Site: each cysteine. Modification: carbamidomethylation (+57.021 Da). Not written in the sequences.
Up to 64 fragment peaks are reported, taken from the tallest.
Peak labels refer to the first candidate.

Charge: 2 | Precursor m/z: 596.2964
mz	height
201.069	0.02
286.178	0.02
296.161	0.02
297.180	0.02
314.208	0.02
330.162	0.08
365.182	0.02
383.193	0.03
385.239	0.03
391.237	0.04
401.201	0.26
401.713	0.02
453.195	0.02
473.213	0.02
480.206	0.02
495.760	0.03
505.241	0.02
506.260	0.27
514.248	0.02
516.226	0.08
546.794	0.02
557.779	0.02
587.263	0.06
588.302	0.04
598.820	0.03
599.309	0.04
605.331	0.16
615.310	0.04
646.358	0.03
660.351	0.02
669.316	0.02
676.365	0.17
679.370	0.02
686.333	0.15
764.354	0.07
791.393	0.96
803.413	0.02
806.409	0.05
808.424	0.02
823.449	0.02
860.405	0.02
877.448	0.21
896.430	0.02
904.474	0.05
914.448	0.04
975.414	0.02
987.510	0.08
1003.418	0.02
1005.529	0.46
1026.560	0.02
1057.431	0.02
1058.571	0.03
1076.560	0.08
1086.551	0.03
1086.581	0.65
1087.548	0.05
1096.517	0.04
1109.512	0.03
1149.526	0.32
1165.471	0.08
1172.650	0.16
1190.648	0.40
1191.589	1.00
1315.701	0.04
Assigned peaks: 1191.589 parent, 791.393 y7, 1005.529 y8, 506.260 y4, 401.201 b3, 676.365 y6, 605.331 y5, 686.333 b6, 987.510 y8-H2O, 330.162 int. K(hib)D, 1076.560 y9, 516.226 b4, 587.263 b5, 914.448 b8, 391.237 y3, 588.302 y5-NH3, 383.193 b3-H2O, 896.430 b8-H2O
Best candidate: DAK(hib)DAVDLMK - 90%
Molecular formula: C50H86N12O19S
Calculated mass: 1190.5853 Da
Error: -5.9 ppm
From protein: Serine hydrolase BPHL (Bphl, Q8R164)
Location: 117-126
Protein's organism: Mus musculus
Residues whose order the peaks leave open: M9-K10

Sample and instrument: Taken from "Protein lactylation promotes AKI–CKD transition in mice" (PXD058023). Sample: Mus musculus. Recorded for this sample: material: kidney. The protease here was trypsin. Source instrument: timsTOF Pro. Fragments with a clear isotope pattern were recalculated as singly charged ions.